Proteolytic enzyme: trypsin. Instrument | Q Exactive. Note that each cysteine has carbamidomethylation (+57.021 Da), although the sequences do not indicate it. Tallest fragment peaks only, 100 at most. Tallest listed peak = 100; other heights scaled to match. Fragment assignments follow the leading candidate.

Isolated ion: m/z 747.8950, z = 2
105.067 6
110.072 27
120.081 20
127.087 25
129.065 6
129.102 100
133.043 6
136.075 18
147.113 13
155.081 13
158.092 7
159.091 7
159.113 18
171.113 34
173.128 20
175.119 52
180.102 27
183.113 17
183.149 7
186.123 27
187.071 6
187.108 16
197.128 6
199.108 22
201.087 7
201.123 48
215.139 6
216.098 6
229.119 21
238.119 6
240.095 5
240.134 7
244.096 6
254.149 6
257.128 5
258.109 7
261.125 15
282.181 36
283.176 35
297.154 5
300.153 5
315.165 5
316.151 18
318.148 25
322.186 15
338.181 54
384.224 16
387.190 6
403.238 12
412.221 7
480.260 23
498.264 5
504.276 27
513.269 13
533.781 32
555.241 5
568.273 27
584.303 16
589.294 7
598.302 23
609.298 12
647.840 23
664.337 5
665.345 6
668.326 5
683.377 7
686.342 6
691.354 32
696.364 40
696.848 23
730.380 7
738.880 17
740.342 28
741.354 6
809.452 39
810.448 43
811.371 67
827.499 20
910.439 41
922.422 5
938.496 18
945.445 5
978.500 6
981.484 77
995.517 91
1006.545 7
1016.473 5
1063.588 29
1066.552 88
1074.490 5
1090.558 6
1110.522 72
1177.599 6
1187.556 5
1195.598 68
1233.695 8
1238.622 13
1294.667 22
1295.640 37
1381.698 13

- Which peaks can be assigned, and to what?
    175.119 y1
  338.181 y2
  568.273 y4
  696.364 y5
  809.452 y6
  938.496 y7
  995.517 y8
  498.264 y8 2+
  1066.552 y9
  533.781 y9 2+
  1195.598 y10
  598.302 y10 2+
  1294.667 y11
  647.840 y11 2+
  1381.698 y12
  691.354 y12 2+
  201.123 b2
  686.342 b7
  158.092 y1-NH3
  978.500 y8-NH3
  589.294 y10-H2O 2+
  183.113 b2-H2O
  282.181 b3-H2O
  668.326 b7-H2O
  173.128 a2
  258.109 internal-EAG
  316.151 internal-SVE
  387.190 internal-SVEA
  136.075 imm Y

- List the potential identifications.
  ISVEAGEIKTEYR (0.99)
Likely interfering peptide: TPGKEAVAMESFAR (2+), giving b2 199.108, b4 384.224, y4 480.260, b5 513.269, b6 584.303, y5 609.298, b7 683.377, y6 740.342, y9 981.484, y10 1110.522, y11 1238.622, y12 1295.640